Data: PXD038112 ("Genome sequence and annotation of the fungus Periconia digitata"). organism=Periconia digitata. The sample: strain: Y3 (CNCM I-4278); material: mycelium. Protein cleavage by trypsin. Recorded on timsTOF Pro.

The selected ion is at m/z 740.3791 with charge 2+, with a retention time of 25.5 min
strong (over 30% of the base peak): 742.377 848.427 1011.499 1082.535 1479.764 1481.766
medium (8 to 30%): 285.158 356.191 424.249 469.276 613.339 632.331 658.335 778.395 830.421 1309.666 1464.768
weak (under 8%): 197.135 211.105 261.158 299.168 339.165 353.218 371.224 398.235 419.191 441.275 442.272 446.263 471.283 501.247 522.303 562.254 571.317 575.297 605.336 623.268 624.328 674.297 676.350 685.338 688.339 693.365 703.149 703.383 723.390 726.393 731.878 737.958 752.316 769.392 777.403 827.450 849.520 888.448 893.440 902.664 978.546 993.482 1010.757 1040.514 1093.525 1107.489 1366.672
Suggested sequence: IGNLAYATTEGELK
Probability correct: 99%
Mods: none
Molecular formula: C65H106N16O23
Explained intensity: 55%
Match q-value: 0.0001
Protein match: RRM domain-containing protein (PDIGIT_LOCUS10049, A0A9W4UMH0)
Protein's organism: Periconia digitata
Precursor neutral mass: 1478.744 Da
Stretches of unproven order: G11-K14
Fragment annotation: 285.16 [b3], 356.19 [int GNLA], 371.22 [y3-H2O], 398.24 [b4], 446.26 [y4], 469.28 [b5], 575.30 [y5], 632.33 [b6], 658.34 [y6-H2O], 676.35 [y6], 703.38 [b7], 731.88 [p-NH3 2+], 777.40 [y7], 830.42 [y8-H2O], 848.43 [y8], 888.45 [b9-NH3], 993.48 [y9-H2O], 1011.50 [y9], 1082.54 [y10], 1309.67 [y12], 1366.67 [y13], 1479.76 [p]